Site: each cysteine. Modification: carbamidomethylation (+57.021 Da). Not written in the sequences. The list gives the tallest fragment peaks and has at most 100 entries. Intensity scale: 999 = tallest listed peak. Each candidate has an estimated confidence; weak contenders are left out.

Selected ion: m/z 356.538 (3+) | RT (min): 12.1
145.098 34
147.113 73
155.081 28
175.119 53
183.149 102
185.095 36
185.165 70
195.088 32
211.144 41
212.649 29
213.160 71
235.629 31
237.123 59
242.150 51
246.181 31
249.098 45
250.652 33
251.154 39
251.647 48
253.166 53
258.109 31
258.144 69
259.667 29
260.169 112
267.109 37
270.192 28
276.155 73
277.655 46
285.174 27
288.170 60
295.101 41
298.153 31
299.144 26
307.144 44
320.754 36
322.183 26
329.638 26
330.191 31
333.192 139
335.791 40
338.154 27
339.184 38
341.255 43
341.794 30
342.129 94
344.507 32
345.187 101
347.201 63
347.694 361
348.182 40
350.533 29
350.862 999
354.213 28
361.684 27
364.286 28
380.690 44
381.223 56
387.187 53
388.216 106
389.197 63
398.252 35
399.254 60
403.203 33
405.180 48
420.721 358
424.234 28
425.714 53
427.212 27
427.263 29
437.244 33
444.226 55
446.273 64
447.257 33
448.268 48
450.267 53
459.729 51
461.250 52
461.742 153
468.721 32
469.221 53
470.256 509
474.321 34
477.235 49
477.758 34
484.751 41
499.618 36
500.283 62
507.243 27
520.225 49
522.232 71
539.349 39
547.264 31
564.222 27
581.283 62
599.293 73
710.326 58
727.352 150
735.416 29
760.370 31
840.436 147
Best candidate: KVLQEHWK (prob. 99%)
Monoisotopic mass: 1066.5924 Da
Bonds covered: 6 of 7
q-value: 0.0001
From protein: Hsp90 domain-containing protein (TGME49_310430, S8EUY3)
Protein positions: 431-438
Taxon: Toxoplasma gondii
Neutral mass: 1066.592 Da
Stretches of unproven order: K1-V2
Peak identities: 147.113 is y1+ | 333.192 is y2+ | 470.256 is y3+ | 235.629 is y3++ | 599.293 is y4+ | 727.352 is y5+ | 840.436 is y6+ | 420.721 is y6++ | 341.255 is b3+ | 735.416 is b6+ | 461.250 is b7++ | 581.283 is y4-H2O+ | 710.326 is y5-NH3+ | 461.742 is y7-NH3++ | 211.144 is b2-NH3+ | 350.533 is p-H2O+++ | 350.862 is p-NH3+++ | 185.165 is int(VL-CO) | 213.160 is int(VL) | 242.150 is int(LQ) | 249.098 is int(EH-H2O) | 258.109 is int(QE) | 267.109 is int(EH)

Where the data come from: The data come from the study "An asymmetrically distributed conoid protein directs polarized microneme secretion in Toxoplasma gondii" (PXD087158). organism=Toxoplasma gondii ME49. Digestion of the proteins employed trypsin.